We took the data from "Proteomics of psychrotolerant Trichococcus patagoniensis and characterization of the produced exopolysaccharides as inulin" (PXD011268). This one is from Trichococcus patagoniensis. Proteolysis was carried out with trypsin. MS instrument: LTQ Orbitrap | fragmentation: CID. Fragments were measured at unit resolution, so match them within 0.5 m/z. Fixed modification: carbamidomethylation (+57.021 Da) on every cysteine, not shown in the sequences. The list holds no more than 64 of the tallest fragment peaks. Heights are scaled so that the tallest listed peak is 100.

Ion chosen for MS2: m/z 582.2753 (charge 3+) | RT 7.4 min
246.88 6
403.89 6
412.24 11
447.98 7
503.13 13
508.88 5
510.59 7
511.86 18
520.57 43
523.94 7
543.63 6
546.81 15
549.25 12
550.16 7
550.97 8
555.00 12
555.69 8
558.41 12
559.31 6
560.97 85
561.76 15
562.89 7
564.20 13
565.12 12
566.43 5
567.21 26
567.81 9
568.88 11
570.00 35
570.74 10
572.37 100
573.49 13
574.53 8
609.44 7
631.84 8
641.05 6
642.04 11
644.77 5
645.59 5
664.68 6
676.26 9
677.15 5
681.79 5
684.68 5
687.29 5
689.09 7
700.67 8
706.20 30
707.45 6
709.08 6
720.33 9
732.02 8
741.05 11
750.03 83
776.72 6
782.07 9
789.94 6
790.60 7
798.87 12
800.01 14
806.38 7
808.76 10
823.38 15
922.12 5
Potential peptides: {"VM(ox)SEKDSENKAAYEK": "strong"}
Calculated monoisotopic mass: 1743.7985 Da; Mass error: +3.2 ppm; Measured neutral mass: 1743.804 Da; Residues whose order the peaks leave open: V1-M2, S3-E4, K5-D6, S7-E8, N9-E14
Labelled peaks:
246.88 6 n/a
403.89 6 n/a
412.24 11 y7^2+
447.98 7 n/a
503.13 13 n/a
508.88 5 n/a
510.59 7 n/a
511.86 18 n/a
520.57 43 y9^2+
523.94 7 n/a
543.63 6 n/a
546.81 15 n/a
549.25 12 n/a
550.16 7 n/a
550.97 8 n/a
555.00 12 n/a
555.69 8 n/a
558.41 12 n/a
559.31 6 n/a
560.97 85 n/a
561.76 15 n/a
562.89 7 n/a
564.20 13 y5-NH3
565.12 12 n/a
566.43 5 n/a
567.21 26 n/a
567.81 9 n/a
568.88 11 y10-H2O^2+
570.00 35 n/a
570.74 10 n/a
572.37 100 n/a
573.49 13 n/a
574.53 8 n/a
609.44 7 n/a
631.84 8 n/a
641.05 6 n/a
642.04 11 y11^2+
644.77 5 n/a
645.59 5 n/a
664.68 6 n/a
676.26 9 n/a
677.15 5 n/a
681.79 5 n/a
684.68 5 n/a
687.29 5 n/a
689.09 7 n/a
700.67 8 n/a
706.20 30 b6 or y12^2+
707.45 6 n/a
709.08 6 n/a
720.33 9 n/a
732.02 8 n/a
741.05 11 y13-H2O^2+
750.03 83 y13^2+
776.72 6 n/a
782.07 9 n/a
789.94 6 n/a
790.60 7 n/a
798.87 12 n/a
800.01 14 b14^2+
806.38 7 n/a
808.76 10 n/a
823.38 15 y7 or y14^2+
922.12 5 n/a